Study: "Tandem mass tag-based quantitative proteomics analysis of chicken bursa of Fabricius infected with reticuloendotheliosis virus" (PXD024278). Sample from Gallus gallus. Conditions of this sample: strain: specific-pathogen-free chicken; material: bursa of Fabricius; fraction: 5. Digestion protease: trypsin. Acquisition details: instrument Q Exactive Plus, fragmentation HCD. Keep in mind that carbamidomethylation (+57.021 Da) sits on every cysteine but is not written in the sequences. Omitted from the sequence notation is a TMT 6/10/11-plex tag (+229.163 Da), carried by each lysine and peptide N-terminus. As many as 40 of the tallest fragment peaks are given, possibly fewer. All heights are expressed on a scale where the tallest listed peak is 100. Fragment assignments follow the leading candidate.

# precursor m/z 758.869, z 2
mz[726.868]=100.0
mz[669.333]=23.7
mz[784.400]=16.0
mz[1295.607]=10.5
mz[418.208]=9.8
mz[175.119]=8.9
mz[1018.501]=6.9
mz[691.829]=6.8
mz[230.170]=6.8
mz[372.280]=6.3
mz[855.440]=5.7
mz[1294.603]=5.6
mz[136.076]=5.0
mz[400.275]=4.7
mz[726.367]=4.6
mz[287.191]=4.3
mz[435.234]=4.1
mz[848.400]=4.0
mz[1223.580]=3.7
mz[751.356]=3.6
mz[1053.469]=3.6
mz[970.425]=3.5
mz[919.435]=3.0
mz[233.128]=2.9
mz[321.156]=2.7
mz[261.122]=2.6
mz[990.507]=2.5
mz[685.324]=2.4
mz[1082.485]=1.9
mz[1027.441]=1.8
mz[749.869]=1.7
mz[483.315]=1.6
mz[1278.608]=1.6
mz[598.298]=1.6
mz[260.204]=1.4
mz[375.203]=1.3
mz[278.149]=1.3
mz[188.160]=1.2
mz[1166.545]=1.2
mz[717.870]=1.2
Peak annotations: 175.119 y1 | 435.234 y3 | 598.298 y4 | 669.333 y5 | 970.425 y8 | 287.191 b1 | 400.275 b2 | 848.400 b6 | 919.435 b7 | 321.156 y2-NH3 | 418.208 y3-NH3 | 1053.469 y9-CH4SO | 1166.545 y10-CH4SO | 483.315 b3-CH4SO | 784.400 b6-CH4SO | 855.440 b7-CH4SO | 1018.501 b8-CH4SO | 372.280 a2 | 726.868 precursor-CH4SO²⁺ | 749.869 precursor-H2O²⁺ | 136.076 imm(Y) | 230.170 tag ion
Best hit: GLM[+15.9949]GEDAYPYR
Certainty: 0.99
Not ruled out: none
Modified residues: oxidation on M3; Elemental formula: C64[13C]4H102N15[15N]O21S; Calculated monoisotopic mass: 1515.7231 Da; Bonds covered: 7 of 10; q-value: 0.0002; Protein match: Pro-cathepsin H (CTSH, F5CE71); Organism: Gallus gallus; Order not shown by the fragments: G4-D6, P9-Y10